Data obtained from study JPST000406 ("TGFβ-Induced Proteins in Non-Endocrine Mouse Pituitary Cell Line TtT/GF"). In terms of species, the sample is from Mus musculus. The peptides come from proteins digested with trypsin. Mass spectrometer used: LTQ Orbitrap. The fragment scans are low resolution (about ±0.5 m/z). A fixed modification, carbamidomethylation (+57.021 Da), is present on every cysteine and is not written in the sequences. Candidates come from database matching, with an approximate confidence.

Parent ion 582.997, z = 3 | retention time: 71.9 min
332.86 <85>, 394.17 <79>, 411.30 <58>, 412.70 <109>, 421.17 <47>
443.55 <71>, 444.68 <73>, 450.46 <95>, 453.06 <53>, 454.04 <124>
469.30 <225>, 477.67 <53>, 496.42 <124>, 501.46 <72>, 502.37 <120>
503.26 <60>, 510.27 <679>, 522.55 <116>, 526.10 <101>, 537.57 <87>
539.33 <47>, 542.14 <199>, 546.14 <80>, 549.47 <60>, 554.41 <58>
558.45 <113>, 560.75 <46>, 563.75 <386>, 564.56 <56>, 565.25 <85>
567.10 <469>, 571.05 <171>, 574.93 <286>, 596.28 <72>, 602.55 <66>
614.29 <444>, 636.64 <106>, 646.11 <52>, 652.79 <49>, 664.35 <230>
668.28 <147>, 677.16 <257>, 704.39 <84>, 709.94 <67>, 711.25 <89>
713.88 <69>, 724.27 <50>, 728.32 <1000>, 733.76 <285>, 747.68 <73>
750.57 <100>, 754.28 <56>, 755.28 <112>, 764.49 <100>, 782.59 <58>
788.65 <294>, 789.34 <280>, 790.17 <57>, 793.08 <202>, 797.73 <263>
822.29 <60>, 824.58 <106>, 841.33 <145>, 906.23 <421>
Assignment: SK(+6.02)EEALELINGYIQK(+6.02)
Estimated confidence: very strong
Could also be: -
Modifications: a heavy SILAC label on K2 and a heavy SILAC label on K15
Elemental formula: C65[13C]12H127N19O26
Share of listed intensity explained: 48%
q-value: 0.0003
From protein: Peptidyl-prolyl cis-trans isomerase NIMA-interacting 1 (Pin1, Q9QUR7)
Residues: 83-97
Precursor neutral mass: 1745.969 Da
Residues whose order the peaks leave open: S1-L6, G11-Y12
Fragment ions: 394.17 [y3], 421.17 [y7^2], 454.04 [b8^2], 477.67 [y8^2], 510.27 [b9^2], 542.14 [y9^2], 567.10 [b10^2], 614.29 [y5], 664.35 [b6], 677.16 [b12^2], 711.25 [y6-NH3], 728.32 [y6], 733.76 [b13^2], 797.73 [b14^2], 841.33 [y7], 906.23 [b8]